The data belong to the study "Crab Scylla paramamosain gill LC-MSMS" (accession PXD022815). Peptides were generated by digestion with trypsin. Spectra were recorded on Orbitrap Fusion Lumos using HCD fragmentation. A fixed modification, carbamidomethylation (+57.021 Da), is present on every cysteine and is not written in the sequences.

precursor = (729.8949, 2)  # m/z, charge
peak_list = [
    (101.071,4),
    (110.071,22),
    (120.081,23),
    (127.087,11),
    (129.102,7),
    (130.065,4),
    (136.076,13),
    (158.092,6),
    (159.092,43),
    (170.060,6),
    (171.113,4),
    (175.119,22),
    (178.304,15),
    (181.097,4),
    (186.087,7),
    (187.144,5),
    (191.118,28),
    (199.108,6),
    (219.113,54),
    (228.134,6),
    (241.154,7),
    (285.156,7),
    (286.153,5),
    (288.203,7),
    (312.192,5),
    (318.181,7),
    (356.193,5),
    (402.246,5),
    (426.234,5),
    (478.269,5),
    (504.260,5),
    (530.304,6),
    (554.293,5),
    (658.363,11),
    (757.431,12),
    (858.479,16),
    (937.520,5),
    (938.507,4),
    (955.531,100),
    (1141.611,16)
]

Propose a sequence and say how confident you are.
#1 AFVWPTVQQVQR | very high, 99%

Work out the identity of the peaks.
101.07 -> imm Q; 120.08 -> imm F; 158.09 -> y1-17; 159.09 -> imm W; 171.11 -> internal PT-28; 175.12 -> y1; 181.10 -> internal PT-18; 191.12 -> a2; 199.11 -> internal PT; 219.11 -> b2; 228.13 -> internal VQ; 286.15 -> y2-17; 318.18 -> b3; 356.19 -> internal VQQ; 402.25 -> y3; 426.23 -> internal PTVQ; 478.27 -> y8^2+; 504.26 -> b4; 530.30 -> y4; 554.29 -> internal PTVQQ; 658.36 -> y5; 757.43 -> y6; 858.48 -> y7; 937.52 -> y8-18; 938.51 -> y8-17; 955.53 -> y8; 1141.61 -> y9